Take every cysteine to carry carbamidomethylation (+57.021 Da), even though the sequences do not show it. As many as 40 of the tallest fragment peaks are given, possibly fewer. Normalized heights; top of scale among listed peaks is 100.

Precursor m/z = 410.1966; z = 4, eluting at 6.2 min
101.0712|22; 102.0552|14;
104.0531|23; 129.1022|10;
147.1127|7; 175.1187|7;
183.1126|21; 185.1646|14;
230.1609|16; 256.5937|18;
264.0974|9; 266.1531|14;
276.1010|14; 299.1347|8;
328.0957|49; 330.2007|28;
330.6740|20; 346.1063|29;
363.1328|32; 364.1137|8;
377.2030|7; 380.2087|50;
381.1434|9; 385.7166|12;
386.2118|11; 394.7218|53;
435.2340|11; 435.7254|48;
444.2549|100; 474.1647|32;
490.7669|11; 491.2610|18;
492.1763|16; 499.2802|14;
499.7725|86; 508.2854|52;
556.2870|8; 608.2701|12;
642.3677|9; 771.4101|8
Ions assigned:
y_1 147.1127
y_3^2+ 230.1609
y_5^2+ 330.2007
y_6^2+ 394.7218
y_7^2+ 444.2549
y_8^2+ 508.2854
b_3 364.1137
b_4 492.1763
y_1-H2O 129.1022
y_5-NH3 642.3677
y_6-NH3 771.4101
y_6-H2O^2+ 385.7166
y_6-NH3^2+ 386.2118
y_8-H2O^2+ 499.2802
y_8-NH3^2+ 499.7725
b_3-H2O 346.1063
b_4-H2O 474.1647
a_1 102.0552
int. M(+15.99)Q 276.1010
int. SM(+15.99)Q 363.1328
Imm-Q 101.0712
Imm-M 104.0531
Leading candidate: ESM(+15.99)QMQVEAERRK
Conf.: 99%
Modifications: oxidation on M3; Share of listed intensity explained: 64%; Bonds covered: 8 of 12; Source protein: Stomatin-like protein 2, mitochondrial (STOML2, Q9UJZ1); Location: 188-200; Protein's organism: Homo sapiens; Measured neutral mass: 1636.757 Da; Order not fixed by the main ion series: E1-M3, A9-E10

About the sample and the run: The biological material was derived from Homo sapiens. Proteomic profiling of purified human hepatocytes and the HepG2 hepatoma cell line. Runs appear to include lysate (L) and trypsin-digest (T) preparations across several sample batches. Experimental condition: method: Q Exactive, LC-MS/MS. Proteolysis was carried out with trypsin. The method of fragmentation was HCD.